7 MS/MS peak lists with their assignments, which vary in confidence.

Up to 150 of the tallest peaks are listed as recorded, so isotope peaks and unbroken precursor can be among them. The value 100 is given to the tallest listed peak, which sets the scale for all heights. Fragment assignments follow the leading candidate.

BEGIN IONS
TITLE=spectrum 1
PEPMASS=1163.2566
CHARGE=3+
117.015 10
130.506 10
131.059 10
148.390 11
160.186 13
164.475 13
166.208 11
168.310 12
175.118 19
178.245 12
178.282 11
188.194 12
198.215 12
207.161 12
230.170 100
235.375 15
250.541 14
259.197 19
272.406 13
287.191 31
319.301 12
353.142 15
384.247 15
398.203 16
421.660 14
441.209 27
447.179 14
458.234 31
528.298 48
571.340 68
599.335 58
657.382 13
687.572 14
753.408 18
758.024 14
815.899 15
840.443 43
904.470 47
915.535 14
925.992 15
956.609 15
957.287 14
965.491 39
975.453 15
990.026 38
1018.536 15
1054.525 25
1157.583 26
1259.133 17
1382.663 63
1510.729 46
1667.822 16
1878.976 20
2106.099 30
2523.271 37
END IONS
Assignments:
175.118	y1
230.170	cleaved tag
259.197	a1
287.191	b1
384.247	b2
441.209	y4-NH3
458.234	y4
528.298	b4
571.340	a5
599.335	b5
753.408	b7
840.443	b14^2
904.470	b16^2
965.491	b9
1054.525	y12
1157.583	p-NH3^3
1382.663	y16
1510.729	y18
1878.976	b17
2106.099	b20
2523.271	y27
Peptide: (tmt)-GPSGAPGPDGNK(tmt)GEAGAVGAP(ox)GSAGASGPGGLPGER
Chance of being right: 35%
Close rivals: anything else, 65%

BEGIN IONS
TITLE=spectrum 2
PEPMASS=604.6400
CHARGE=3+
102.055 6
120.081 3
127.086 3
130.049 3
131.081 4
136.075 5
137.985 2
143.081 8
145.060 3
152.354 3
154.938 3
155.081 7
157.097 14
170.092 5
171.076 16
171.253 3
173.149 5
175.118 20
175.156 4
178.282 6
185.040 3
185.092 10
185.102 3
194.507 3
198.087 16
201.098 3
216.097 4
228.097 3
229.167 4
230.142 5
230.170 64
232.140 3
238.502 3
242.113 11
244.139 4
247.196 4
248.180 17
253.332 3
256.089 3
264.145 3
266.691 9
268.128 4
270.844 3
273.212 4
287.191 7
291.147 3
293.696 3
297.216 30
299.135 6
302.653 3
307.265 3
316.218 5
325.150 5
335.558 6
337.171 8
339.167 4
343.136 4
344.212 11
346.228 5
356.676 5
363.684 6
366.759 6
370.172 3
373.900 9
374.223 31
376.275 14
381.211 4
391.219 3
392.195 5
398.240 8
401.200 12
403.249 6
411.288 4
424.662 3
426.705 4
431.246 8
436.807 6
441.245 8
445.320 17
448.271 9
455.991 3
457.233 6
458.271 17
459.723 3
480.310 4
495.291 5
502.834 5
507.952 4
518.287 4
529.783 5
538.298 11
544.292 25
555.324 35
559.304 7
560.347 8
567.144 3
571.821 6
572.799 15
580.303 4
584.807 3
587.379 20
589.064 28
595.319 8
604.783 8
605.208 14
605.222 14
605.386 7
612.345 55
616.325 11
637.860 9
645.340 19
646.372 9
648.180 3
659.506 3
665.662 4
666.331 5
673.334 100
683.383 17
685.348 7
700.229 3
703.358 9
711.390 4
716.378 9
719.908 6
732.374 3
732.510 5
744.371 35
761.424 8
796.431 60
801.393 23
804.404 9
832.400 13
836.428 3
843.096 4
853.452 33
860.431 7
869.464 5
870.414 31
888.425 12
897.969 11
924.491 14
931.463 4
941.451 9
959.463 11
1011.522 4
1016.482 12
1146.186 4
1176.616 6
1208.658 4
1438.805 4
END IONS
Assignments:
102.055	imm. E
127.086	internal GP-CO
143.081	internal P(ox)G-CO
145.060	internal GS
155.081	internal GP
157.097	internal P(ox)A-CO
171.076	internal P(ox)G
175.118	y1
185.092	internal P(ox)A
198.087	internal AGS-H2O
216.097	internal AGS
230.170	cleaved tag
242.113	internal AGP(ox)
268.128	internal GPP(ox)
287.191	b1
299.135	internal GP(ox)AG
325.150	internal GPP(ox)G
339.167	internal P(ox)AGP
346.228	a2
374.223	b2
381.211	internal PP(ox)GL
441.245	y4-NH3
458.271	y4
538.298	y5-NH3
544.292	b4
555.324	y5
595.319	y6-NH3
612.345	y6
645.340	a5
673.334	b5
683.383	y7
716.378	a6
744.371	b6
796.431	y8
801.393	b7
836.428	y9-NH3
853.452	y9
860.431	a8
870.414	b8-H2O
888.425	b8
924.491	y10
931.463	a9
941.451	b9-H2O
959.463	b9
1011.522	y11
1016.482	b10
Peptide: (tmt)-GSP(ox)GEAGSAGP(ox)AGPP(ox)GLR
Chance of being right: 75%
Close rivals: anything else, 25%

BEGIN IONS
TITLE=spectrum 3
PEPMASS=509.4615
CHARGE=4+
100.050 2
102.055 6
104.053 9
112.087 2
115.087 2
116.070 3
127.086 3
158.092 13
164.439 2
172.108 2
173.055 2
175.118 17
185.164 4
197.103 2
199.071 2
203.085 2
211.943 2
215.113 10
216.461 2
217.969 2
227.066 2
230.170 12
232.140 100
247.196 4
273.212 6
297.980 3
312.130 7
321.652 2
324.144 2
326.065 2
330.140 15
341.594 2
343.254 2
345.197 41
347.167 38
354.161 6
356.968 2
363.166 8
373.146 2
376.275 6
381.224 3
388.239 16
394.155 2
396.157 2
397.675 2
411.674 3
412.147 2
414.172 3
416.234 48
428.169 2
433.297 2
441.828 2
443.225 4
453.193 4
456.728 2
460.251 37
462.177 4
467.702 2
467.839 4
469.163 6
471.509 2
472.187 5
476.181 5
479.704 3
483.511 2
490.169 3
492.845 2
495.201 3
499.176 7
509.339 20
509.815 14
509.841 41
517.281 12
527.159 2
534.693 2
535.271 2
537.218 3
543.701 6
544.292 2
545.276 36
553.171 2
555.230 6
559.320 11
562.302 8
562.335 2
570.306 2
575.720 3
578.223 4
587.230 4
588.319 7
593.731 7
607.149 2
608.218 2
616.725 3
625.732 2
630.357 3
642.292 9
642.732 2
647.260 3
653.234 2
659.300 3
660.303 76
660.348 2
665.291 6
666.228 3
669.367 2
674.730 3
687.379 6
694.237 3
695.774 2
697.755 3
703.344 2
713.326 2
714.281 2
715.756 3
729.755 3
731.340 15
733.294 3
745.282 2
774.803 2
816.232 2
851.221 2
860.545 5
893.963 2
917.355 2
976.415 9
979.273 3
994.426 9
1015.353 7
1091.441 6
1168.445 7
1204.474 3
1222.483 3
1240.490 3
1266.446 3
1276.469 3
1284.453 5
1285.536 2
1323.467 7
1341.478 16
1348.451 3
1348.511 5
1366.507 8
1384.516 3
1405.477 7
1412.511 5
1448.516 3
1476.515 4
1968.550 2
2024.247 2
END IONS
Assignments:
102.055	imm. E
104.053	imm. M
112.087	imm. R-NH3
158.092	y1-NH3
173.055	internal DG
175.118	y1
203.085	internal AM
215.113	y2-NH3
230.170	cleaved tag
232.140	y2
330.140	y3-NH3
345.197	b1
347.167	y3
388.239	a2
416.234	b2
443.225	y4-NH3
460.251	y4
517.281	a3
545.276	b3
555.230	y11-CH4SO^2
559.320	y5
578.223	y11-H2O^2
587.230	y11^2
630.357	y6
642.292	b4-H2O
660.303	b4
669.367	y7-H2O
687.379	y7
703.344	a5
713.326	b5-H2O
731.340	b5
1015.353	b7
1240.490	y12-CH4SO
1284.453	b10-CH4SO
1341.478	b11-CH4SO
1348.451	b10
1405.477	b11
1412.511	b12-CH4SO
1448.516	a12
1476.515	b12
Peptide: (tmt)-DAEDAMDAM(ox)DGAVLDGR with a calcium ion in place of two protons (+37.947 Da); the site is not settled
Chance of being right: 90%

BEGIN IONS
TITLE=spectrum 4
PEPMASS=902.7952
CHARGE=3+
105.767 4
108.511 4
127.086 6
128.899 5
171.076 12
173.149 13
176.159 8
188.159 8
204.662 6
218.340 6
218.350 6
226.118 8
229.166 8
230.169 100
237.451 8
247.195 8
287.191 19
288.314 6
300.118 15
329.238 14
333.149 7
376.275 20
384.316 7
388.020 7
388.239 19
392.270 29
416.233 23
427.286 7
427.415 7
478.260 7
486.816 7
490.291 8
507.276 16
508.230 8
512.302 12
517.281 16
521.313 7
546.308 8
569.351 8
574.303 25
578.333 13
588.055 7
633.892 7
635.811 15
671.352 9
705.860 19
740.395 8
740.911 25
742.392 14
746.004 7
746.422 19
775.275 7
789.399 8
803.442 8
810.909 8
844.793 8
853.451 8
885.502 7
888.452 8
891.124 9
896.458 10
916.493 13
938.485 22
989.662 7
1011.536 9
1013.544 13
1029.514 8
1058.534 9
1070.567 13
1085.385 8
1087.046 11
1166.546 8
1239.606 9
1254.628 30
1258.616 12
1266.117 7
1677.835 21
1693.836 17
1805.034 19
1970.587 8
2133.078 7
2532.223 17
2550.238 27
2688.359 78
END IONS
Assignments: none
Peptide: unidentified

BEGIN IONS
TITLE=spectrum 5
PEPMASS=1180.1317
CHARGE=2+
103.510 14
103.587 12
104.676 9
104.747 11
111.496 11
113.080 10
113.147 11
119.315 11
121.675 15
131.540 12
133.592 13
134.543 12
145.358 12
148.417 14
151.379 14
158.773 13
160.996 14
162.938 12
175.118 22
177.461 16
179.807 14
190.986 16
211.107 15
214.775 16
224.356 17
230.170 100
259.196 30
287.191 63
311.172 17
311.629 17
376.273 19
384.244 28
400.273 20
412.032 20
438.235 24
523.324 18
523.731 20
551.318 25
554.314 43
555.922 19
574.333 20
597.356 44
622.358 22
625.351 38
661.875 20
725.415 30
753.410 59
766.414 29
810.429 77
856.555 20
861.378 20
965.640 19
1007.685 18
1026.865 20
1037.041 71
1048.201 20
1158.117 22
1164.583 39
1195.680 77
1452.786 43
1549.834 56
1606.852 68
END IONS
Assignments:
175.118	y1
211.107	internal PP(ox)
230.170	cleaved tag
259.196	a1
287.191	b1
384.244	b2
438.235	internal P(ox)GPLG
551.318	internal P(ox)GPLGI
554.314	b4
574.333	y6
597.356	a5
625.351	b5
725.415	a6
753.410	b6
766.414	y17-H2O^2
810.429	b7
1037.041	y23^2
1164.583	b11
1195.680	y13
1452.786	y16
1549.834	y17
1606.852	y18
Peptide: (tmt)-GPP(ox)GAQGPP(ox)GSP(ox)GPLGIAGLTGAR
Chance of being right: 35%
Close rivals: anything else, 65%

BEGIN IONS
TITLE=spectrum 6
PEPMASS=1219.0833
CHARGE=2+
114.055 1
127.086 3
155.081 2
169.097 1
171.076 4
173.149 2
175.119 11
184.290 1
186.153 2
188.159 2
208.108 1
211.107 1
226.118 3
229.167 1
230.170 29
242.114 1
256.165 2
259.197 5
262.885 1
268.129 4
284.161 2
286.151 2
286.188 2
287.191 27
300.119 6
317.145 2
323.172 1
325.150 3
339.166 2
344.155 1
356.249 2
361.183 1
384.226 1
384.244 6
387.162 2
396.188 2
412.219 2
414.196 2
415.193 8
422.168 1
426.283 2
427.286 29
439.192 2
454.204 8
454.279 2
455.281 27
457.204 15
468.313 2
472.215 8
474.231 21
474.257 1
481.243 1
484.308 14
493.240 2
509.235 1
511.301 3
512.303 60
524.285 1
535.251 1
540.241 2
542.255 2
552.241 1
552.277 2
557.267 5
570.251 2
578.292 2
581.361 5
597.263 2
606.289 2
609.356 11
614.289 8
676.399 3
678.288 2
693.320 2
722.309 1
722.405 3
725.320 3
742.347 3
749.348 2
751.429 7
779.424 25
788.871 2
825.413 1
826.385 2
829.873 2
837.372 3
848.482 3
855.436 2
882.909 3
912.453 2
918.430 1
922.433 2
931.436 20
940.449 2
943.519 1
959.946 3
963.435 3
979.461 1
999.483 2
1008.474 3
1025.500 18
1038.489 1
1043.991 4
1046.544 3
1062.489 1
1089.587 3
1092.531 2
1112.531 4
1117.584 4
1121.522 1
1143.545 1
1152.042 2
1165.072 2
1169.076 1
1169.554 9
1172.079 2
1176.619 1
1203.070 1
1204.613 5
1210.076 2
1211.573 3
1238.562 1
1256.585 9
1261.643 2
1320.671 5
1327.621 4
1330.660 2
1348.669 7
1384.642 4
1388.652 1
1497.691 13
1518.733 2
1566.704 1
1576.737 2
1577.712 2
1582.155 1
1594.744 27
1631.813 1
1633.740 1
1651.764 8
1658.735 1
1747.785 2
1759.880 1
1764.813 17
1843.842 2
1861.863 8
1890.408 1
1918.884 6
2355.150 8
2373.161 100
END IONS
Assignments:
175.119	y1
226.118	internal PAG
230.170	cleaved tag
242.114	internal P(ox)GA
259.197	a1
268.129	internal GPP(ox)
284.161	internal P(ox)GL
286.151	y2-H2O
287.191	b1
300.119	internal P(ox)GE
323.172	internal PAGP
325.150	internal GPP(ox)G
339.166	internal AGPP(ox)
344.155	y3-NH3
356.249	a2
361.183	y3
384.244	b2
412.219	internal P(ox)GLQ
427.286	a3
455.281	b3
457.204	y4-NH3
474.231	y4
484.308	a4
493.240	internal PAGPP(ox)G
509.235	internal P(ox)GPP(ox)GA
512.303	b4
535.251	internal PP(ox)GPP(ox)G
557.267	y5-CH4SO
581.361	a5
609.356	b5
614.289	y6-CH4SO
678.288	y6
722.405	b6
742.347	y7-CH4SO
751.429	a7
779.424	b7
829.873	y17^2
855.436	y8-CH4SO
912.453	y9-CH4SO
931.436	y20-CH4SO^2
963.435	y20^2
1025.500	y10-CH4SO
1046.544	b10
1089.587	a11
1112.531	y11-CH4SO
1117.584	b11
1169.554	y12-CH4SO
1176.619	a12
1204.613	b12
1210.076	p-H2O^2
1256.585	y13-CH4SO
1261.643	b13
1320.671	a14
1327.621	y14-CH4SO
1330.660	b14-H2O
1348.669	b14
1384.642	y15-CH4SO
1497.691	y16-CH4SO
1518.733	b16
1594.744	y17-CH4SO
1631.813	b17
1651.764	y18-CH4SO
1658.735	y17
1759.880	b18
1764.813	y19-CH4SO
1861.863	y20-CH4SO
1918.884	y21-CH4SO
Peptide: (tmt)-GPAGPP(ox)GPP(ox)GASGSP(ox)GLQGM(ox)P(ox)GER
Chance of being right: 70%
Close rivals: anything else, 30%

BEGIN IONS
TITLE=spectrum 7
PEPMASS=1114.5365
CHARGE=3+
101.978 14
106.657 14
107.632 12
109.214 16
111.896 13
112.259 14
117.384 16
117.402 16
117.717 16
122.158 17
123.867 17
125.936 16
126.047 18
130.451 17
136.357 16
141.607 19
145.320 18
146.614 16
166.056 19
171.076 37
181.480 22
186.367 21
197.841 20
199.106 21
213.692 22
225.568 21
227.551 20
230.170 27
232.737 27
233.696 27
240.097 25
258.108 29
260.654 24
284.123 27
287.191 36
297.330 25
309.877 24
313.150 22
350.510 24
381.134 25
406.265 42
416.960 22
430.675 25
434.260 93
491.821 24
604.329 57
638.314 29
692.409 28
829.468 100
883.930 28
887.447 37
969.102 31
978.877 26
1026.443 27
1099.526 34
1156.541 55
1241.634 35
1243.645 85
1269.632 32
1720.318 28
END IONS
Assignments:
230.170	cleaved tag
240.097	internal P(ox)GS-H2O
258.108	internal P(ox)GS
284.123	internal P(ox)GP(ox)
287.191	b1
406.265	a2
434.260	b2
604.329	b4
692.409	y6
829.468	y7
887.447	b7
1099.526	b9
1156.541	b10
1241.634	a11
1243.645	y11
1269.632	b11
Peptide: (tmt)-GFP(ox)GP(ox)P(ox)GPDGLP(ox)GSM(ox)GPP(ox)GTP(ox)SVDHGFLVTR
Chance of being right: 25%
Close rivals: (tmt)-GFP(ox)GP(ox)P(ox)GPDGLP(ox)GSMGP(ox)P(ox)GTP(ox)SVDHGFLVTR, 10%; anything else, 65%
Positional isomers that this scan does not fully resolve.

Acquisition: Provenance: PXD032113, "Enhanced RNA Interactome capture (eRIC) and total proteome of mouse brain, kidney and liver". The sample material stems from Mus musculus. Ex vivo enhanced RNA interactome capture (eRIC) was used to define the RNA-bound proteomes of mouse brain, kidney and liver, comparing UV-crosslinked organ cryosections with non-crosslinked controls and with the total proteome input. The sample was digested using trypsin. Measurements were performed with Orbitrap Fusion Lumos as the instrument.